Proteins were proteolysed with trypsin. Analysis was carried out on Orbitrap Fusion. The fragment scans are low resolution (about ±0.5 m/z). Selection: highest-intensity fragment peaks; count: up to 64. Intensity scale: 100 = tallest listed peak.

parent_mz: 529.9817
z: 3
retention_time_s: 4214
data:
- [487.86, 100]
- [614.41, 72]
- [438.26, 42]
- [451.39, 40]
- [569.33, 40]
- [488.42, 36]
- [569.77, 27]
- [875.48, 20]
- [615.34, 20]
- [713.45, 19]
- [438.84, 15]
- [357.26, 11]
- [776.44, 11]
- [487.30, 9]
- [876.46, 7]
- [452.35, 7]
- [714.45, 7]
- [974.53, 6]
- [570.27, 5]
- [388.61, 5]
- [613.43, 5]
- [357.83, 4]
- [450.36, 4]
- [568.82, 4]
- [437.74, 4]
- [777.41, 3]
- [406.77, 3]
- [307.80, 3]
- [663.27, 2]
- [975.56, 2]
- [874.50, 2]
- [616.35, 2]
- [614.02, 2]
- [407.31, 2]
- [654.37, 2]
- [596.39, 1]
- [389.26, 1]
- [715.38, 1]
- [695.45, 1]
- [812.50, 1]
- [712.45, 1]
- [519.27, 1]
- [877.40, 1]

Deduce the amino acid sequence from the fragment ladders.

Precursor: m/z 529.9817; charge: 3+; neutral mass: 1586.923 Da.

y series, C-terminal residue first, counted from water plus a proton (19.018):
y1 451.39: +432.37 = K(+304.21)
y2 614.41: +163.02 = Y
y3 713.45: +99.04 = V
y4 812.50: +99.05 = V
Remaining mass between the last y ion and MH+: 775.43 = a stretch that the mass alone does not identify

b ladder (N-terminus first), start = proton (1.007):
b? 663.27: +662.26 = a stretch that the mass alone does not identify
b? 776.44: +113.17 = L/I
b? 875.48: +99.04 = V
b? 974.53: +99.05 = V
Beyond the last b ion, up to the whole peptide (MH+, less water): 595.39 = possibly K(+304.21) + Y (order not shown)

Reading, N- to C-terminus: [662.26 Da]LVVYK[TMTpro] (unresolved stretches are given as masses). Leu and Ile weigh the same, so both are written L.

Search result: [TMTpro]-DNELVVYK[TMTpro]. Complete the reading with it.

The gap of 662.26 is [TMTpro]-DNE, calculated 662.320.
Peptide mass: 1586.917 Da (calculated).

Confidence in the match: very high
What each peak is:
* 307.80 = y2(2+)
* 357.26 = y3(2+)
* 406.77 = y4(2+)
* 438.26 = b5(2+)
* 451.39 = y1
* 452.35 = y1+i
* 487.86 = b6(2+)
* 569.33 = b7(2+)
* 614.41 = y2
* 615.34 = y2+i
* 663.27 = b3
* 713.45 = y3
* 714.45 = y3+i
* 776.44 = b4
* 777.41 = b4+i
* 812.50 = y4
* 875.48 = b5
* 876.46 = b5+i
* 974.53 = b6
* 975.56 = b6+i